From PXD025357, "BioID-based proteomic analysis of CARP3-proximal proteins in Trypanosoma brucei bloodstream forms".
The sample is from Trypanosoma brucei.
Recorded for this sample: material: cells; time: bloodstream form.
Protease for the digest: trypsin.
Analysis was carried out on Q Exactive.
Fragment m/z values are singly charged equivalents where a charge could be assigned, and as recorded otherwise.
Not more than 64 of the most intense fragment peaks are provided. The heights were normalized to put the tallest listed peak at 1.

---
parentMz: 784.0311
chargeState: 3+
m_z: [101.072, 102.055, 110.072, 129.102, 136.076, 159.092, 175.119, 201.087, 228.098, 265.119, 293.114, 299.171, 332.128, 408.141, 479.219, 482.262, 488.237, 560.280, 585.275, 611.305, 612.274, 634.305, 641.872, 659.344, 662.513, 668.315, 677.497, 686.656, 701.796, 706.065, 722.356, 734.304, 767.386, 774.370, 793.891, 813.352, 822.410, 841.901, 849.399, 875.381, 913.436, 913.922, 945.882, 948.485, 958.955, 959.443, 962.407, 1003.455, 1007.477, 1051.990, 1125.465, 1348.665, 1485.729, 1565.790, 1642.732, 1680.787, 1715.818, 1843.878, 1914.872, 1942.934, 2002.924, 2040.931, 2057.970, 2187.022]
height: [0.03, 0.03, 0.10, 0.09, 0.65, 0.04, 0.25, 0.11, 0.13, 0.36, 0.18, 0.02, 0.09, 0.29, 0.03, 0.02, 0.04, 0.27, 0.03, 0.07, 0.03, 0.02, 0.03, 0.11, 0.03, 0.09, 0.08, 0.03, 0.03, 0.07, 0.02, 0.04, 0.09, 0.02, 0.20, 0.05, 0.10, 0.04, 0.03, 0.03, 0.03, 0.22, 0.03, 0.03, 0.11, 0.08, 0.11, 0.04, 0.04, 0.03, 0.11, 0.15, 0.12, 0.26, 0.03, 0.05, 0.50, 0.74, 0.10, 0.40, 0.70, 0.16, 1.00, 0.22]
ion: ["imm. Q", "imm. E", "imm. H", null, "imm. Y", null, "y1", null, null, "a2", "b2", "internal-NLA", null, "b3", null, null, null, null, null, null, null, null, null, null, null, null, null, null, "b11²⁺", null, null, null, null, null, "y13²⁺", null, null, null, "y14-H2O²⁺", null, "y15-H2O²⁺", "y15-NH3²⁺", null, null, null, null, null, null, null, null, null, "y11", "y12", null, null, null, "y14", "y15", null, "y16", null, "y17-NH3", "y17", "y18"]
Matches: {"YEDVQETHRDEC(cam)TNLATIR": "99%"}
Modifications: carbamidomethylation on C12; Molecular formula: C96H152N30O37S; Mass error: +2.5 ppm; Matched intensity: 62%; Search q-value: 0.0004; Protein's organism: Trypanosoma brucei; Stretches of unproven order: R9-E11, C12-I18